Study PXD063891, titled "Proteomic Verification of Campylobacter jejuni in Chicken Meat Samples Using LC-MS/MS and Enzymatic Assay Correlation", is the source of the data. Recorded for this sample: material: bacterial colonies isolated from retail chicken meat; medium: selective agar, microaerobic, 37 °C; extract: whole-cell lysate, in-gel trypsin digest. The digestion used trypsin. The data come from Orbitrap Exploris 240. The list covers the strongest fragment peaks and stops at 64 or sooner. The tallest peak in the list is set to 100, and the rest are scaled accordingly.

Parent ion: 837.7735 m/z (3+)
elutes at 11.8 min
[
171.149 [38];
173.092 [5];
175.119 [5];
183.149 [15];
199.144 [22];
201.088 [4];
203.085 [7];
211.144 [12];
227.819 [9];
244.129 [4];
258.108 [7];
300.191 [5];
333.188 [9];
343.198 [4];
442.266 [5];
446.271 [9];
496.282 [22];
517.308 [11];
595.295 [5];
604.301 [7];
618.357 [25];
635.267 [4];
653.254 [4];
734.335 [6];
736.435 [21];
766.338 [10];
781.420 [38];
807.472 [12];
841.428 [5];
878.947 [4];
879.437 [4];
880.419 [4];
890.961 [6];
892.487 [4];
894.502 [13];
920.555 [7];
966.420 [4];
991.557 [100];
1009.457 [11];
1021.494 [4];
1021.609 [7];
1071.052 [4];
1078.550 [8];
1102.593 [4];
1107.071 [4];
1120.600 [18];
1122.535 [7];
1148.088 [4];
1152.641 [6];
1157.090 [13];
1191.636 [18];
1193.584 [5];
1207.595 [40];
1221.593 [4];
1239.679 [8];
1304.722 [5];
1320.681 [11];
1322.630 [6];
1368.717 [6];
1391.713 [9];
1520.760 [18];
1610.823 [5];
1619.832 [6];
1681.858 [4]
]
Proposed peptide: VVTAAIAEHGEEIAEPLYTAIGTR, probability 99%
PTMs: none | Precursor mass error: -1.2 ppm | Explained intensity: 74% | Bonds covered: 18 of 23 | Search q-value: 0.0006
Fragment annotation:
171.149,a2
173.092,internal-TA
175.119,y1
183.149,internal-PL-28
199.144,b2
201.088,internal-AE
211.144,internal-PL
244.129,internal-TAA
300.191,b3
333.188,y3
343.198,internal-VTAA
442.266,b5
446.271,y4
496.282,y9^2
517.308,y5
595.295,b12-18^2
604.301,b12^2
618.357,y6
781.420,y7
878.947,y16^2
892.487,b9
894.502,y8
991.557,y9
1071.052,y20^2
1078.550,b11
1102.593,y10-18
1120.600,y10
1148.088,y22-18^2
1157.090,y22^2
1191.636,y11
1207.595,b12
1304.722,y12
1320.681,b13
1391.713,b14
1520.760,b15
1619.832,y15
Looks chimeric with: AGEYDVVVAGGQESMTLAPHLLEK [z=3] - b3 258.108, b6 635.267, b7 734.335, y6 736.435, y7 807.472, y8 920.555, y9 1021.609, y10 1152.641, y11 1239.679, y12 1368.717, y15 1610.823, y16 1681.858